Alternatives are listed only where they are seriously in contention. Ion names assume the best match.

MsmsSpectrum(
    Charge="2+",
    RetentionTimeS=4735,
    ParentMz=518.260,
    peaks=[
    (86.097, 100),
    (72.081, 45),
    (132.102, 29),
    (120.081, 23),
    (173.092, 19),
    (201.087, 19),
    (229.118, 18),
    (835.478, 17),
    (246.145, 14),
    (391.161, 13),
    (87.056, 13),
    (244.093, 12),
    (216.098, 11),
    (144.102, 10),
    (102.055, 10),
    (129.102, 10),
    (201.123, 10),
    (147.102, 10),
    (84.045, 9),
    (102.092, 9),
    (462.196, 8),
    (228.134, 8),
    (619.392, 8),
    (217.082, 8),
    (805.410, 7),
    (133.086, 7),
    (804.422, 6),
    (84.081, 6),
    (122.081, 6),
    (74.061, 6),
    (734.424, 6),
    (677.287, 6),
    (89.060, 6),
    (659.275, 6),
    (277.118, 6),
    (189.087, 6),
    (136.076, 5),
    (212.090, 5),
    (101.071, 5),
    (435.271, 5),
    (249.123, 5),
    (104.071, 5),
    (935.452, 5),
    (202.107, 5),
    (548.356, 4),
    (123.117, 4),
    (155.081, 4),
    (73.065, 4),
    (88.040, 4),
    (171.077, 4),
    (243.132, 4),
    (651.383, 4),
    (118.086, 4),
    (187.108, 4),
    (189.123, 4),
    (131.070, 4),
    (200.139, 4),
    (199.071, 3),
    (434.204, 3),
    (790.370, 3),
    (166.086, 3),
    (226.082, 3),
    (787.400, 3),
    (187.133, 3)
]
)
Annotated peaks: 86.097 Imm-L/I | 132.102 y1 | 120.081 Imm-F | 229.118 y2-NH3 | 246.145 y2 | 391.161 b3 | 87.056 a1 | 244.093 b2 | 216.098 a2 | 102.055 Imm-E | 84.045 Imm-E-H2O | 462.196 b4 | 228.134 y2-H2O | 677.287 b6 | 659.275 b6-H2O | 277.118 internal-EF | 101.071 Imm-Q | 249.123 internal-EF-CO | 434.204 a4 | 790.370 b7 | 226.082 b2-H2O
Possible peptides:
1. NEFASQINL (prob. 0.99)
Modifications: none
Calculated monoisotopic mass: 1034.5033 Da
Matched intensity: 49%
Bonds covered: 6 of 8
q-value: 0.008
Source protein: Eukaryotic translation initiation factor 3 subunit D (EIF3D, O15371)
Position in protein: 474-482
Organism: Homo sapiens
Stretches of unproven order: N1-E2, S5-Q6

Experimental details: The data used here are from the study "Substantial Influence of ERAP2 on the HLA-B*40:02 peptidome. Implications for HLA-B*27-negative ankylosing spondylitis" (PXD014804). In terms of species, the sample is from Homo sapiens. Protease treatment was omitted before the peptides were measured. Instrument: Q Exactive; fragmentation: HCD.